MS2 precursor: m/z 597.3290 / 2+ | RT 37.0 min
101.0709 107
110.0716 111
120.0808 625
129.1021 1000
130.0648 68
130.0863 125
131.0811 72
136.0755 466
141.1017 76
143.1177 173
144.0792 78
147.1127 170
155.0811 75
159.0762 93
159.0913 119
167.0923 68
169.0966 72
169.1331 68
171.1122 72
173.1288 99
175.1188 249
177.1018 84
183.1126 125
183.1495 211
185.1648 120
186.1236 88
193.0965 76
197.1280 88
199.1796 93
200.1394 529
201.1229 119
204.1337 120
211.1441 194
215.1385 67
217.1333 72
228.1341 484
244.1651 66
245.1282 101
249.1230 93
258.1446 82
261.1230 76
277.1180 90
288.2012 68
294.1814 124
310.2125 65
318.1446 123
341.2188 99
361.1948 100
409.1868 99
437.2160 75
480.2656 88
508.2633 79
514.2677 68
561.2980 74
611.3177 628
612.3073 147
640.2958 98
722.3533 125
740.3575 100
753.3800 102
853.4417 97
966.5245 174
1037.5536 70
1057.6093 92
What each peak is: 147.1127: y1 +K; 294.1814: y2 +F; 514.2677: y4 +GY; 611.3177: y5 +P; 740.3575: y6 +E; 853.4417: y7 +I; 966.5245: y8 +I; 1037.5536: y9 +A; 228.1341: b2 +(+57.02)-VA; 341.2188: b3 +I; 130.0863: y1-NH3; 722.3533: y6-H2O; 129.1021: a1; 200.1394: a2; 155.0811: PG internal; 318.1446: PGY internal; 120.0808: imm. F; 136.0755: imm. Y
Rank 1: (+57.02)-VAIIEPGYFK
Probability correct: 85%
Other possibilities: none of these (prob. 15%)
Elemental formula: C58H88N12O15 | Bond coverage: 8 of 9 | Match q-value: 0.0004 | Neutral mass: 1192.643 Da | Order not fixed by the main ion series: G7-Y8

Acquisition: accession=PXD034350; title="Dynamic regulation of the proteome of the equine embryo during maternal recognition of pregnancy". The biological source of the sample is Equus caballus. Recorded for this sample: material: embryo (conceptus). Digestion of the proteins employed trypsin. Fragment spectra were generated by HCD and measured on Q Exactive HF.